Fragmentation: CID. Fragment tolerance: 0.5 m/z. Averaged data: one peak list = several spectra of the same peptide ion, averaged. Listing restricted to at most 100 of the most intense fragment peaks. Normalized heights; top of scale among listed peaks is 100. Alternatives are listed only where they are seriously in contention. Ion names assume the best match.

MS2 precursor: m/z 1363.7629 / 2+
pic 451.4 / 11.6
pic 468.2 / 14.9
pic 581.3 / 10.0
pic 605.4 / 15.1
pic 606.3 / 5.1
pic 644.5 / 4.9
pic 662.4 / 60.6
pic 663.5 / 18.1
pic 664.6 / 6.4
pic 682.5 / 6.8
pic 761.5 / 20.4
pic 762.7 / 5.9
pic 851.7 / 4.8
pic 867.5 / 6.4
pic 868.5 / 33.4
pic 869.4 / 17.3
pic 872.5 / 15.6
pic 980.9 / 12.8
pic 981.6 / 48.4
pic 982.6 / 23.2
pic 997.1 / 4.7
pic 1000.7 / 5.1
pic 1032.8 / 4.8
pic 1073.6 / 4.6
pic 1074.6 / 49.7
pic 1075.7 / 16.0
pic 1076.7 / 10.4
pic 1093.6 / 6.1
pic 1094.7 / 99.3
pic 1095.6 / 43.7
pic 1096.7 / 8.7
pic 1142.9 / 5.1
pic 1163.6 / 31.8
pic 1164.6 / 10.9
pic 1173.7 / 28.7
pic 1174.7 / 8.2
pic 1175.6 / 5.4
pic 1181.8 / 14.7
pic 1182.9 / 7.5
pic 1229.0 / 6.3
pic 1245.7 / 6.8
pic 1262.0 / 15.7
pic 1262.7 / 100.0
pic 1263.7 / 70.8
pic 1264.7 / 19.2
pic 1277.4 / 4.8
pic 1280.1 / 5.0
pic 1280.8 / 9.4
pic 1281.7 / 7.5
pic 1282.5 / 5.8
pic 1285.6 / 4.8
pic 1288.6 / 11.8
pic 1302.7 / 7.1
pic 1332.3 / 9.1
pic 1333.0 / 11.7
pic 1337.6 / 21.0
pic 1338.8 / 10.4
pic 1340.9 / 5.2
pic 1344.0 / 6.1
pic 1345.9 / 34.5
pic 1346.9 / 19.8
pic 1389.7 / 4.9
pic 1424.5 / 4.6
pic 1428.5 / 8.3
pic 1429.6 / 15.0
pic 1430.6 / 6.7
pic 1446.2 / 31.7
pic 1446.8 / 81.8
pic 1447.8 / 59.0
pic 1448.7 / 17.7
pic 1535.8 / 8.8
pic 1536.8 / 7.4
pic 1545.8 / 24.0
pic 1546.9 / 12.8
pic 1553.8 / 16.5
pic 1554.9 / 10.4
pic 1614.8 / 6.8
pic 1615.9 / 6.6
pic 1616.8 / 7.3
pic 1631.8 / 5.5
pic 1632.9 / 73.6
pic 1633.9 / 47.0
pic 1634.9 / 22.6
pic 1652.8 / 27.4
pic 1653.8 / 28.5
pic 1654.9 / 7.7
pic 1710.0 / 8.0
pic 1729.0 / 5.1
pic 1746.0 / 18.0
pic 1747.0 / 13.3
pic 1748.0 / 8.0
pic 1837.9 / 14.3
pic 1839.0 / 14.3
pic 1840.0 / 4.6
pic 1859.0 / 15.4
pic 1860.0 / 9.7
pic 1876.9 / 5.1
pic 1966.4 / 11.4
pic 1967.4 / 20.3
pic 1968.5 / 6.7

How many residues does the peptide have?
Its length is 21 residues.

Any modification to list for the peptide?
Yes. To report: an iTRAQ 8-plex tag on the N-terminus and an iTRAQ 8-plex tag on K21.

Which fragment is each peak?
y1 +K(itraq8) = 451.4, y3 +PG = 605.4, y4 +G = 662.4, y5 +V = 761.5, y8 +GQQ = 1074.6, y9 +V = 1173.7, y10 +E = 1302.7, y11 +S = 1389.7, y12 +G = 1446.8, y13 +V = 1545.8, y14 +S = 1632.9, y15 +I = 1746.0, y16 +I = 1859.0, y19++ +TGE = 1073.6, b1 +(itraq8)-Y = 468.2, b2 +L = 581.3, b3 +T = 682.5, b5 +GE = 868.5, b6 +I = 981.6, b7 +I = 1094.7, b8 +S = 1181.8, b9 +V = 1280.8, b10 +G = 1337.6, b12 +SE = 1553.8, b13 +V = 1652.8, b14 +G = 1710.0, b15 +Q = 1837.9, y4-H2O = 644.5, y6-NH3 = 872.5, y7-NH3 = 1000.7, y10-NH3 = 1285.6, y15-NH3 = 1729.0, b8-H2O = 1163.6, b9-H2O = 1262.7, b12-H2O = 1535.8, y3 isotope = 606.3, y4 isotope = 663.5, y5 isotope = 762.7, b5 isotope = 869.4, b6 isotope = 982.6, y8 isotope = 1075.7, b7 isotope = 1095.6, b8-H2O isotope = 1164.6, y9 isotope = 1174.7, b8 isotope = 1182.9, b9-H2O isotope = 1263.7, b9 isotope = 1281.7, y12 isotope = 1447.8, b12-H2O isotope = 1536.8, y13 isotope = 1546.9, b12 isotope = 1554.9, y14 isotope = 1633.9, b13 isotope = 1653.8, y15 isotope = 1747.0, b15 isotope = 1839.0, y16 isotope = 1860.0

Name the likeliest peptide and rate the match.
#1 (itraq8)-YLTGEIISVGSEVGQQVGPGK(itraq8) - very strong, 99%

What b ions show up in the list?
b1, b2, b3, b5, b6, b7, b8, b9, b10, b12, b13, b14 and b15.

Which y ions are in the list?
y1, y3, y4, y5, y8, y9, y10, y11, y12, y13, y14, y15, y16 and y19.

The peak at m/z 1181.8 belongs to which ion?
The identity of the m/z 1181.8 peak is b8: the first 8 residues (YLTGEIIS), charge 1+.

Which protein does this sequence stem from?
10 kDa chaperonin 2, chloroplastic (CPN10-2, O80504), residues 86 to 106.